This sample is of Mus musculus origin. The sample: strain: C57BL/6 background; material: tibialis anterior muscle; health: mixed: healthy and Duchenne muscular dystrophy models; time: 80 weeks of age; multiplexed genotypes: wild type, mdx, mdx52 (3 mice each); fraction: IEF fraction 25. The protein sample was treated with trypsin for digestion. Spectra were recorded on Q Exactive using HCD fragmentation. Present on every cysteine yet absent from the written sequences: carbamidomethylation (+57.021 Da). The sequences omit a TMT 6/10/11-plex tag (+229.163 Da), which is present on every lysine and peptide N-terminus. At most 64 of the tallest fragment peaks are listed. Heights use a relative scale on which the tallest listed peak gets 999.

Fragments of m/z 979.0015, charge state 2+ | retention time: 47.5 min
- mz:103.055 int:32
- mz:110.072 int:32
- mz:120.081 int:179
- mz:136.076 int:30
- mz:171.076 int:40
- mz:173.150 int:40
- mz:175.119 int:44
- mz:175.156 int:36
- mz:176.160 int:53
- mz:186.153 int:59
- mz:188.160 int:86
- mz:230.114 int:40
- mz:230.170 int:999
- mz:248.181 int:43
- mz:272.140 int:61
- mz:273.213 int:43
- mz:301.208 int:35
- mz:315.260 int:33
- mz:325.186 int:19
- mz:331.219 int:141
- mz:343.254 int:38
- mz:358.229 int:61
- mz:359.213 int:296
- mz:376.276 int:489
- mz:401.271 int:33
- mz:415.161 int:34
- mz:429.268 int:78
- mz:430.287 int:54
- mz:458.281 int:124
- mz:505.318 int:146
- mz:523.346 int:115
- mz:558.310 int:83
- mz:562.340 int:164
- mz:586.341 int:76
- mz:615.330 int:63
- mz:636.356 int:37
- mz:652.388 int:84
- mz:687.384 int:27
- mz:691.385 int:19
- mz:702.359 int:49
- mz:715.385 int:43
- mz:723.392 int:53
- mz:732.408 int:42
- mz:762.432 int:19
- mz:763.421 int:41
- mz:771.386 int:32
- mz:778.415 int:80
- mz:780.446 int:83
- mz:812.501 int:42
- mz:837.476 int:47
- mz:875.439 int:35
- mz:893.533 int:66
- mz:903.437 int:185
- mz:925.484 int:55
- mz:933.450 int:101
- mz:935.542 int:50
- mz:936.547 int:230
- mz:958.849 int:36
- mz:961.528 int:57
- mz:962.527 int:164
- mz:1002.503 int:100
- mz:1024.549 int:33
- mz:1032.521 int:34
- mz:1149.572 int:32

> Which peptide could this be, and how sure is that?
EVQEW(diox)VFSEGEK (fairly confident, 90%)

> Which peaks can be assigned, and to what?
- y1, 376.276
- y2, 505.318
- y3, 562.340
- y4, 691.385
- y5, 778.415
- y6, 925.484
- y7, 1024.549
- b1, 359.213
- b2, 458.281
- b3, 586.341
- b4, 715.385
- b5, 933.450
- b6, 1032.521
- a1, 331.219
- a2, 430.287
- a4, 687.384
- immonium F, 120.081
- intact tag, 230.170

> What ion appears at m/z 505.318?
Ion y2 is the peak at m/z 505.318: the last 2 residues (EK), charge 1+.

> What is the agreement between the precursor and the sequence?
Since the calculated m/z is 979.0014, the error works out to +0.1 ppm.

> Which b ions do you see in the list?
b1, b2, b3, b4, b5 and b6.